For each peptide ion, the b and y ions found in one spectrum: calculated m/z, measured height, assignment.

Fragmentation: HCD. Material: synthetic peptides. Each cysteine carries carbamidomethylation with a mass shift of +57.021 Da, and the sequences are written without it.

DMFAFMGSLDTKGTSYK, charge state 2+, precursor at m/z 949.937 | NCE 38
147.113/9 = y1
247.075/100 = b2
310.176/9 = y2
394.143/88 = b3
397.208/10 = y3
465.180/37 = b4
498.256/6 = y4
555.277/36 = y5
578.796/3 = y11++
612.249/5 = b5
644.316/3 = y12++
683.372/19 = y6
784.420/29 = y7
899.447/13 = y8
1012.531/6 = y9
1099.563/6 = y10
1156.584/26 = y11
1287.625/14 = y12
1434.693/6 = y13
1505.730/3 = y14

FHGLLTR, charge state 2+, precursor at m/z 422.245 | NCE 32
175.119/22 = y1
276.167/4 = y2
285.135/33 = b2
342.156/4 = b3
348.711/54 = y6++
389.251/5 = y3
502.335/9 = y4
559.356/100 = y5
696.415/5 = y6

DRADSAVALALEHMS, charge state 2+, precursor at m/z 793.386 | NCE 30
237.090/5 = y2
272.135/2 = b2
358.172/2 = b7++
374.149/45 = y3
393.691/6 = b8++
450.233/15 = b9++
458.199/13 = b4
485.751/31 = b10++
503.192/12 = y4
542.293/9 = b11++
606.815/6 = b12++
616.269/13 = b6
675.344/100 = b13++
687.313/13 = y6
715.337/11 = b7
735.872/14 = y14++
740.864/44 = b14++
786.374/17 = b8
800.397/5 = y7
871.434/10 = y8
899.458/21 = b9
970.495/33 = b10
1083.579/24 = b11
1128.572/4 = y11
1212.622/91 = b12
1349.681/3 = b13

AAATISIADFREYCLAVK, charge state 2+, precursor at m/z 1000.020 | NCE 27
147.113/88 = y1
246.181/62 = y2
315.166/73 = b4
430.302/32 = y4
785.372/45 = b14++
786.398/45 = y13++
814.430/37 = b9
841.914/59 = b15++
877.433/71 = b16++
893.464/58 = y15++
928.982/46 = y16++
1185.609/100 = y9
1246.643/36 = b12
1300.635/44 = y10
1371.673/38 = y11
1571.789/73 = y13
1753.858/53 = b16
1852.926/59 = b17

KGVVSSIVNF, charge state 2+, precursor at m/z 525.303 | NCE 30
166.086/47 = y1
280.129/42 = y2
285.192/4 = b3
379.198/3 = y3
384.261/16 = b4
471.293/5 = b5
558.325/24 = b6
671.409/100 = b7
770.477/62 = b8
884.520/22 = b9

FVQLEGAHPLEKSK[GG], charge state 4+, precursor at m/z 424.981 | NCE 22
247.144/16 = b2
261.156/2 = y1
360.865/2 = y9+++
375.203/44 = b3
408.235/6 = y6++
441.574/2 = y11+++
476.283/5 = y3
476.764/6 = y7++
484.260/5 = y12+++
488.287/15 = b4
512.283/10 = y8++
517.283/4 = y13+++
540.793/100 = y9++
605.325/35 = y4
661.857/6 = y11++
718.409/3 = y5
815.462/20 = y6

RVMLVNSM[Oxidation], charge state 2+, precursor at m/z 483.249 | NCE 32
166.053/100 = y1
253.085/42 = y2
256.177/3 = b2
300.189/1 = b5++
367.128/5 = y3
387.217/13 = b3
400.726/1 = b7++
500.301/40 = b4
599.370/46 = b5
713.413/45 = b6
800.445/11 = b7

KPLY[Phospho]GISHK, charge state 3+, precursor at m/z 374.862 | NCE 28
147.113/46 = y1
186.106/9 = y3++
226.155/21 = b2
284.172/25 = y2
339.239/39 = b3
371.204/72 = y3
392.673/12 = y6++
449.215/9 = y7++
488.736/30 = b8++
497.742/100 = y8++
541.309/33 = y5
639.290/32 = b5
784.339/44 = y6
897.423/13 = y7

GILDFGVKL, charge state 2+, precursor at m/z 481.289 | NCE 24
132.102/7 = y1
171.113/46 = b2
260.197/25 = y2
284.197/12 = b3
359.265/2 = y3
396.237/25 = y7++
399.224/6 = b4
416.287/13 = y4
452.779/2 = y8++
546.292/3 = b5
563.355/27 = y5
603.314/2 = b6
678.382/48 = y6
702.382/10 = b7
791.466/100 = y7
830.477/2 = b8

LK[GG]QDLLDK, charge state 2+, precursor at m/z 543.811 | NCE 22
147.113/20 = y1
262.140/34 = y2
356.229/46 = b2
375.224/16 = y3
470.759/2 = b7++
484.288/11 = b3
487.269/52 = y7++
488.308/26 = y4
599.315/21 = b4
603.335/18 = y5
712.399/13 = b5
731.393/100 = y6
825.483/26 = b6
940.510/24 = b7
973.531/13 = y7

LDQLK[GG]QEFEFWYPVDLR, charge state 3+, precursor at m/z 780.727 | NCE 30
175.119/5 = y1
229.118/5 = b2
288.203/35 = y2
300.179/16 = y5++
357.177/17 = b3
381.711/6 = y6++
403.230/4 = y3
470.261/5 = b4
502.298/4 = y4
558.788/1 = b8++
599.351/100 = y5
623.309/2 = b9++
712.399/6 = b5
762.414/50 = y6
789.883/3 = b11++
840.457/3 = b6
871.415/1 = b12++
935.960/2 = y13++
948.494/26 = y7
969.500/4 = b7
1095.562/11 = y8
1116.568/2 = b8
1224.605/4 = y9
1245.611/5 = b9
1371.673/1 = y10
1392.679/5 = b10

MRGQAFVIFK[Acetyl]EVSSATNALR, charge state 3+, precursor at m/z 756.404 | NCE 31
175.119/13 = y1
288.203/3 = y2
359.240/2 = y3
473.283/6 = y4
544.266/3 = b5
574.331/20 = y5
610.834/3 = b10++
645.368/25 = y6
675.355/4 = b11++
691.334/14 = b6
732.400/47 = y7
790.403/42 = b7
819.432/100 = y8
903.487/47 = b8
918.500/42 = y9
1047.543/44 = y10
1050.555/27 = b9
1068.582/21 = y19++
1217.648/13 = y11
1220.661/8 = b10
1349.703/12 = b11
1364.717/10 = y12

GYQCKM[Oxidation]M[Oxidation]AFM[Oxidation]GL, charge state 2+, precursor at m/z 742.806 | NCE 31
132.102/7 = y1
189.123/22 = y2
221.092/29 = b2
336.159/100 = y3
349.151/31 = b3
466.177/21 = b7++
483.227/20 = y4
501.696/35 = b8++
509.181/15 = b4
575.230/14 = b9++
637.276/9 = b5
648.748/7 = b10++
784.312/14 = b6
848.335/8 = y7
931.347/16 = b7
976.430/17 = y8
1002.384/24 = b8
1136.461/18 = y9
1149.453/20 = b9

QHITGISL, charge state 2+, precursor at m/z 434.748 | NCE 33
110.071/11 = imm. H
132.102/100 = y1
219.134/94 = y2
266.125/32 = b2
379.209/29 = b3
480.257/5 = b4
537.278/38 = b5
650.362/23 = b6
737.394/7 = b7